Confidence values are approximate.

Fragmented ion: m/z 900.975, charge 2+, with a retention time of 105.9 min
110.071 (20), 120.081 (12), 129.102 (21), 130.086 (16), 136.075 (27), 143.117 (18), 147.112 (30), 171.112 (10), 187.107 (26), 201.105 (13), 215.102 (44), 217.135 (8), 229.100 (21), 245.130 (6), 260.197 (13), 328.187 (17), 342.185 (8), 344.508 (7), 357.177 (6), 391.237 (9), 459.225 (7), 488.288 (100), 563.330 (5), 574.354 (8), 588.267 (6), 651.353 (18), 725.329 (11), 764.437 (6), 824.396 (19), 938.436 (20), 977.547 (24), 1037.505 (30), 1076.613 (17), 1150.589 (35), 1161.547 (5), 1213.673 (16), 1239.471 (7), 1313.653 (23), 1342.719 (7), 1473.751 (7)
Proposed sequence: DVLMEHVNVLYPMLK (0.99)
PTMs: none | Molecular formula: C82H133N19O22S2 | Calculated monoisotopic mass: 1799.9314 Da | Explained intensity: 89% | From protein: Glycerol-3-phosphate acyltransferase (plsB, P58130) | Observed mass: 1799.935 Da
Labelled peaks: Imm-H 110.071; y1-H2O+ 129.102; y1-NH3+ 130.086; Imm-Y 136.075; y1+ 147.112; a2+ 187.107; internal PM-CO 201.105; b2+ 215.102; internal LM-CO 217.135; internal PM 229.100; internal LM 245.130; y2+ 260.197; b3+ 328.187; internal PML 342.185; y3+ 391.237; b4+ 459.225; y4+ 488.288; b5+ 588.267; y5+ 651.353; b6+ 725.329; y6+ 764.437; b7+ 824.396; b8+ 938.436; y8+ 977.547; b9+ 1037.505; y9+ 1076.613; b10+ 1150.589; y10+ 1213.673; b11+ 1313.653; y11+ 1342.719; y12+ 1473.751

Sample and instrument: The sample: material: cell-free expression reaction (PURE system); time: 16 h at 37 °C; extract: tryptic digest. Digestion was done with trypsin. Instrument = Q Exactive.